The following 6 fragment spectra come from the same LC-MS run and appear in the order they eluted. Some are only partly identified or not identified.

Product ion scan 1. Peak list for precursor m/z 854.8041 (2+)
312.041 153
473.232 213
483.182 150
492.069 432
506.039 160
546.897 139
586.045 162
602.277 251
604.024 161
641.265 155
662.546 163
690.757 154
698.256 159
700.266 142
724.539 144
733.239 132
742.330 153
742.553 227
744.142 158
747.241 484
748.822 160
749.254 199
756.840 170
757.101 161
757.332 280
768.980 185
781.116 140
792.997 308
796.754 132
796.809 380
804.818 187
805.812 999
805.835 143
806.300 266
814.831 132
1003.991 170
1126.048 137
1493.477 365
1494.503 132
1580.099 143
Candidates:
  SKPSS[Phospho]S[Phospho]EEDEGPGDK (0.35)
  SKPS[Phospho]SS[Phospho]EEDEGPGDK (0.15)
  SKPS[Phospho]S[Phospho]SEEDEGPGDK (0.10)
The peaks do not settle the modification site.
Annotation (best match): 473.232 is y5, 602.277 is y6 +E, 1493.477 is y13, 747.241 is y13++, 700.266 is y7-NH3, 698.256 is y13-H3PO4++, 805.812 is precursor-H3PO4++

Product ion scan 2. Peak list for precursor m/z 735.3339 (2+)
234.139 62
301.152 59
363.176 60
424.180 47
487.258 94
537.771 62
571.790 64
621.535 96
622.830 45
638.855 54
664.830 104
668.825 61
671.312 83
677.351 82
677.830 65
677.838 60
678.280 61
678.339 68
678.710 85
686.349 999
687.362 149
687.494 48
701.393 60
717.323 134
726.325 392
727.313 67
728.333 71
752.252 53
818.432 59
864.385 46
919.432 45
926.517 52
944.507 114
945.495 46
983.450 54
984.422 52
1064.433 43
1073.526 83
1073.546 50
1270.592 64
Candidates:
  AGAVTSTPNRNS[Phospho]SK (0.15)
  AGAVTSTPNRNSS[Phospho]K (0.15)
  AGAVTST[Phospho]PNRNSSK (0.15)
  AGAVTS[Phospho]TPNRNSSK (0.05)
The peaks do not settle the modification site.
Annotation (best match): 983.450 is y8, 1270.592 is y11 +VTS, 671.312 is y12++ +A, 487.258 is b6, 687.362 is y6-H3PO4, 864.385 is y7-H2O, 1073.526 is y10-H3PO4, 686.349 is precursor-H3PO4++, 726.325 is precursor-H2O++

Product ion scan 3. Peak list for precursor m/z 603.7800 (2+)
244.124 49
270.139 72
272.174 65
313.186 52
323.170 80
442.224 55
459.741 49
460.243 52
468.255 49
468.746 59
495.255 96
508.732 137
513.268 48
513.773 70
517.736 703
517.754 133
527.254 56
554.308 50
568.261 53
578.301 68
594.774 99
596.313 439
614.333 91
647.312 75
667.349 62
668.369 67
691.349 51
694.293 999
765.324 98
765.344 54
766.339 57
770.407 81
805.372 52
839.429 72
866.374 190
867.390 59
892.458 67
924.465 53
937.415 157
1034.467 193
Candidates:
  ATPATAPGTS[Phospho]PR (0.90)
  ATPATAPGT[Phospho]SPR (0.10)
The peaks do not settle the modification site.
Monoisotopic mass: 1205.5442 Da
From protein: Arf-GAP with GTPase, ANK repeat and PH domain-containing protein 3 (AGAP3, Q96P47)
Order not shown by the fragments: P7-G8, T9-S10, P11-R12
Annotation (best match): 272.174 is y2 +PR, 694.293 is y6, 765.324 is y7 +A, 866.374 is y8 +T, 937.415 is y9 +A, 1034.467 is y10 +P, 517.736 is y10++, 568.261 is y11++ +T, 442.224 is b5, 513.268 is b6 +A, 667.349 is b8 +PG, 596.313 is y6-H3PO4, 839.429 is y9-H3PO4, 468.746 is y10-H3PO4++, 508.732 is y10-H2O++, 323.170 is b4-H2O, 495.255 is b6-H2O, 594.774 is precursor-H2O++

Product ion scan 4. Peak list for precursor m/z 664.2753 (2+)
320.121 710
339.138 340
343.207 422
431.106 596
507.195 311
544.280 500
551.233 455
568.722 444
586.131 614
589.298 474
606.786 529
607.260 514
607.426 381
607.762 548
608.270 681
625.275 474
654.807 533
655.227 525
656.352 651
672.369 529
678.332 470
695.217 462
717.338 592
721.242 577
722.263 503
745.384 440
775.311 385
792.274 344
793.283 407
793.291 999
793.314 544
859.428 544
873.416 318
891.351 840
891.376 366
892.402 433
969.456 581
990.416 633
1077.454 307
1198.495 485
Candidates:
  SYSVVASEY[Phospho]DK (0.99)
Monoisotopic mass: 1326.5381 Da
From protein: E3 ubiquitin-protein ligase MYCBP2 (MYCBP2, O75592)
Order not shown by the fragments: S1-Y2, S7-K11
Annotation: 721.242 is y5, 792.274 is y6 +A, 891.351 is y7 +V, 990.416 is y8 +V, 1077.454 is y9 +S, 320.121 is b3-H2O, 589.298 is b6-H2O

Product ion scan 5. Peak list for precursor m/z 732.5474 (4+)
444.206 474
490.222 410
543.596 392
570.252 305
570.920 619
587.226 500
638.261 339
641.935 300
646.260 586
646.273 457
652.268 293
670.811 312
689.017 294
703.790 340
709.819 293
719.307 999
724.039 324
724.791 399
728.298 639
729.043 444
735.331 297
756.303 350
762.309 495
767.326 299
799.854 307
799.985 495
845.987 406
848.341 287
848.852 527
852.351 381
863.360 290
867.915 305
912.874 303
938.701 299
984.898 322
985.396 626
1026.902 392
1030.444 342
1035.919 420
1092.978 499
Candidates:
  LQDSSDPDTGSEEEGSSRLS[Phospho]PPHS[Phospho]PR (0.55)
  LQDSSDPDTGSEEEGSS[Phospho]RLSPPHS[Phospho]PR (0.15)
  LQDSSDPDTGSEEEGS[Phospho]SRLSPPHS[Phospho]PR (0.10)
  LQDSSDPDTGSEEEGSS[Phospho]RLS[Phospho]PPHSPR (0.05)
The peaks do not settle the modification site.
From protein: Rho guanine nucleotide exchange factor 2 (ARHGEF2, Q92974)
Annotation (best match): 719.307 is y12++, 848.341 is y14++ +EE, 912.874 is y15++ +E, 984.898 is y17++ +GS, 938.701 is y25+++, 444.206 is b4, 646.273 is b6 +SD, 1026.902 is y18-NH3++, 1030.444 is b20-H3PO4++, 728.298 is precursor-NH3++++, 985.396 is y17++ isotope

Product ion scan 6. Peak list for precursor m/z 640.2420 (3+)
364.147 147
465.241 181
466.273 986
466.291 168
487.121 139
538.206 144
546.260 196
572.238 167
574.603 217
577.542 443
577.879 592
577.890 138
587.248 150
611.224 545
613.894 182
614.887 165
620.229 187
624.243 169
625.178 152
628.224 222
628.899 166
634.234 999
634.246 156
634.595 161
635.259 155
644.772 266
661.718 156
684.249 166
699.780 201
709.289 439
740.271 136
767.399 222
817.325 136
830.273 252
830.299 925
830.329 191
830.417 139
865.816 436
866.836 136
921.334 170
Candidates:
  STAYEDY[Phospho]Y[Phospho]YHPPPR (0.35)
  STAYEDY[Phospho]YY[Phospho]HPPPR (0.25)
  STAYEDYY[Phospho]Y[Phospho]HPPPR (0.25)
The peaks do not settle the modification site.
From protein: Heterogeneous nuclear ribonucleoprotein R (HNRNPR, O43390)
Annotation (best match): 466.273 is y4, 684.249 is y9++, 830.299 is y11++ +YE, 865.816 is y12++ +A, 634.234 is precursor-H2O+++, 364.147 is int. AYE

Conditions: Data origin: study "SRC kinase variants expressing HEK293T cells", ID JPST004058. Species: Homo sapiens. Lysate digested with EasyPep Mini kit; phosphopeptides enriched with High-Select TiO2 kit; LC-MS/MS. Sample details: strain: HEK293T; material: cell lysate; extract: TiO2 phosphopeptide enrichment. Proteins were proteolysed with trypsin.